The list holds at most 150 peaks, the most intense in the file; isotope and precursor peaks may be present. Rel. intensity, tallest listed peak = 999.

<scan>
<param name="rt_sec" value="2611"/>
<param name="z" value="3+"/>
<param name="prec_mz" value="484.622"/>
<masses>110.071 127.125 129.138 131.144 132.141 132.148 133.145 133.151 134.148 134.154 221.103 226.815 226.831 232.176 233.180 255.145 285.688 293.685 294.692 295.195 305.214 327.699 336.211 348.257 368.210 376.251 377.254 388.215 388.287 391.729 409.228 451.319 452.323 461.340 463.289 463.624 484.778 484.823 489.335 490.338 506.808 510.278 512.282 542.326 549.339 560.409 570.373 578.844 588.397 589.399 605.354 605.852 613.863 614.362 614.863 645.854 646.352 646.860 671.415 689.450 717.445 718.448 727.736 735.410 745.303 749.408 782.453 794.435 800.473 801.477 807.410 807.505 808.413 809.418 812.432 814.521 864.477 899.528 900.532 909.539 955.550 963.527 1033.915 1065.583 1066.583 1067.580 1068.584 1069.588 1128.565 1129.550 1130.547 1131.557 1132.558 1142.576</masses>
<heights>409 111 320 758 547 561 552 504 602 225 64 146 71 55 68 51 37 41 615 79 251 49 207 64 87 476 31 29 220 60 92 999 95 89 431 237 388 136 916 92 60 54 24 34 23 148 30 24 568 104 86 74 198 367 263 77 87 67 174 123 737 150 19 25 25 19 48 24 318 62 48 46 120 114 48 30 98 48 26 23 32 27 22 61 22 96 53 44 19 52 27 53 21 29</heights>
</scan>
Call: [TMTpro]-ALVEM[Oxidation]HK[TMTpro] (almost certain, 99%)
Modifications: a TMTpro tag on the N-terminus, oxidation on M5 and a TMTpro tag on K7 | Calculated mass: 1450.8463 Da | Bonds covered: 5 of 6
Annotation:
  110.071 H immonium
  127.125 reporter
  129.138 reporter
  131.144 reporter
  132.141 reporter
  132.148 reporter
  133.145 reporter
  133.151 reporter
  134.148 reporter
  134.154 reporter
  294.692 y2^2+
  295.195 y2^2+ M+1
  305.214 whole tag
  336.211 y3-CH4SO^2+
  348.257 a1
  368.210 y3^2+
  376.251 b1
  377.254 b1 M+1
  451.319 y1
  452.323 y1 M+1
  461.340 a2
  463.289 prec-CH4SO^3+
  463.624 prec-CH4SO^3+ M+1
  489.335 b2
  490.338 b2 M+1
  560.409 a3
  671.415 y3-CH4SO
  689.450 a4
  717.445 b4
  718.448 b4 M+1
  735.410 y3
  864.477 b5
  899.528 y5-CH4SO
  900.532 y5-CH4SO M+1
  963.527 y5

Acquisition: Digestion of the proteins employed trypsin. Mass spectrometer: Orbitrap Fusion Lumos.